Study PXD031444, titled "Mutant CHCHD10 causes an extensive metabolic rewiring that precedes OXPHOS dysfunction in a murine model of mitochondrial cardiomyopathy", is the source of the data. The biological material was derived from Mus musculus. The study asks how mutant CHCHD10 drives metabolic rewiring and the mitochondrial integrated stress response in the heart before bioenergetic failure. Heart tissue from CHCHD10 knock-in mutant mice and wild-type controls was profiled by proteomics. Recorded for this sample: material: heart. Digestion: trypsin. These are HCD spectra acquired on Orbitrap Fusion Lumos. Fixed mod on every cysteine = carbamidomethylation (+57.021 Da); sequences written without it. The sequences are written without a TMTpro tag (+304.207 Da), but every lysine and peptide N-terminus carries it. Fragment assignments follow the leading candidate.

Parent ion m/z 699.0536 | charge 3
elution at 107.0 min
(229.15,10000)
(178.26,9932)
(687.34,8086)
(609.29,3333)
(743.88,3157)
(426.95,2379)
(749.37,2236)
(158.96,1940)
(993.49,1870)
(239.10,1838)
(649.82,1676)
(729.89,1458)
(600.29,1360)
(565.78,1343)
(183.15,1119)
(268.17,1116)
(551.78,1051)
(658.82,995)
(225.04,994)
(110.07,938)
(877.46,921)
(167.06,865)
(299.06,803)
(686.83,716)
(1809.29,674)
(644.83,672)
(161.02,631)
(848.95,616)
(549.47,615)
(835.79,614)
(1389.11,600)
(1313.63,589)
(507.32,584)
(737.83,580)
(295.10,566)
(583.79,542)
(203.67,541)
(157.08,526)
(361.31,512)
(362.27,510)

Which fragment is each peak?
y2 229.15, b10++ 687.34, b8++ 609.29, b11++ 743.88, b4 749.37, b6 993.49, b9-H2O++ 649.82, b8-H2O++ 600.29, b7++ 565.78, int GLP 268.17, b9++ 658.82, imm(H) 110.07, b14++ 877.46, b13++ 848.95

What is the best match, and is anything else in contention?
GEEEPFHSVGLPIGLPL - 99%

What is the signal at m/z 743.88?
m/z 743.88 is assigned as b11++, that is, the first 11 residues (GEEEPFHSVGL), charge 2+.

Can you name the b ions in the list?
b4, b6, b7, b8, b9, b10, b11, b13 and b14.